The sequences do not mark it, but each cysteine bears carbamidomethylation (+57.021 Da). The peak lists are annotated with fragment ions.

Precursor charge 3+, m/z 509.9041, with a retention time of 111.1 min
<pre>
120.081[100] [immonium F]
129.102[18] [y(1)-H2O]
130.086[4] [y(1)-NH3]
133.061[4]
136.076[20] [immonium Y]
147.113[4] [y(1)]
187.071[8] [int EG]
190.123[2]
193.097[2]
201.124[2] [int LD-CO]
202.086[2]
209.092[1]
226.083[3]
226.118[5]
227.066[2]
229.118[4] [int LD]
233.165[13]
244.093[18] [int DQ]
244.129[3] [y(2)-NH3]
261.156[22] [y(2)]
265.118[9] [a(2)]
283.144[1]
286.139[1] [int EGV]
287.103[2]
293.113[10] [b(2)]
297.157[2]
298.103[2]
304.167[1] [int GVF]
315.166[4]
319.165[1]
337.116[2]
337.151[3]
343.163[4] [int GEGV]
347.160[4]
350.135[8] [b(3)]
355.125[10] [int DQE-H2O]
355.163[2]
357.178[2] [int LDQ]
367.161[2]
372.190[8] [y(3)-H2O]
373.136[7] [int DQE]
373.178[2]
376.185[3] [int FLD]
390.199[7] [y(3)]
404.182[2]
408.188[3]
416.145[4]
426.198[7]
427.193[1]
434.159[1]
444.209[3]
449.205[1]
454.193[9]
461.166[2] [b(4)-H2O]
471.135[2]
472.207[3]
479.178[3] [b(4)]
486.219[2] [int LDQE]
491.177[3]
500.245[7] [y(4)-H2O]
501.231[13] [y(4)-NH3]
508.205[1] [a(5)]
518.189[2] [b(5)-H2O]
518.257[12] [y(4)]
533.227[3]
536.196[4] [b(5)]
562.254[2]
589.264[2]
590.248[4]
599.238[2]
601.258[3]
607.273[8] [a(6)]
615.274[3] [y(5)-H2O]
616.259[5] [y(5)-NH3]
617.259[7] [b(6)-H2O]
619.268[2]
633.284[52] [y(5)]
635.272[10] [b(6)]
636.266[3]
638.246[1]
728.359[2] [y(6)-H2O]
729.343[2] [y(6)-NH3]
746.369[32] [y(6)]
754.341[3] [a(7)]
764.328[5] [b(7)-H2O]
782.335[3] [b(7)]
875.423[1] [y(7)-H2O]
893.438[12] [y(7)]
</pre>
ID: YEGEGVFLDQENK
Estimated confidence: 99%
Mods: none
Calculated monoisotopic mass: 1526.6889 Da
Precursor mass error: +1.0 ppm
Matched intensity: 79%
Bonds covered: 11 of 12

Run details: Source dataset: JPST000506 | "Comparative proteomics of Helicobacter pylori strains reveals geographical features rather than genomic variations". Conditions of this sample: organism: Helicobacter pylori. The enzyme used for digestion was trypsin.